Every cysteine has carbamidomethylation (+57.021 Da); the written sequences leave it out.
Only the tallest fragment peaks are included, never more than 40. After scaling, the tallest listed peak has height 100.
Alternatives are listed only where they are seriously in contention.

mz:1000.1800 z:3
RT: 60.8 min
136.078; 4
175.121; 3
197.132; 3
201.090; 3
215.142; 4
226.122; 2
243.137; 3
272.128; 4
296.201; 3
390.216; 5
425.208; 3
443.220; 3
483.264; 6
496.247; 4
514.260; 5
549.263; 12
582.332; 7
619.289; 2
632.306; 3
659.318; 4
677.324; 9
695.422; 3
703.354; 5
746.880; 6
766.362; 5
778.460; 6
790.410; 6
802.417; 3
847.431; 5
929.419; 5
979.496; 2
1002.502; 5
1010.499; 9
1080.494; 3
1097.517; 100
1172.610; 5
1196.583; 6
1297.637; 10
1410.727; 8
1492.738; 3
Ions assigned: 175.121 y1, 390.216 y3, 619.289 y5, 766.362 y6, 929.419 y7, 1097.517 y9, 549.263 y9++, 1196.583 y10, 1297.637 y11, 243.137 b2, 443.220 b4, 514.260 b5, 677.324 b6, 790.410 b7, 847.431 b8, 1080.494 y9-NH3, 425.208 b4-H2O, 496.247 b5-H2O, 659.318 b6-H2O, 215.142 a2, 197.132 internal VP, 201.090 internal AE, 272.128 internal AEA, 136.078 imm(Y)
Possible identities:
- EIAEAYLGK[Acetyl]TVTNAVVTVPAYFNDSQR (high)
PTMs: acetylation on K9
Molecular formula: C134H208N34O44
Calculated monoisotopic mass: 2997.5084 Da
Cleavages seen: 14 of 26

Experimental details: Organism: Homo sapiens. Digestion enzyme: trypsin. Fragmentation used: HCD.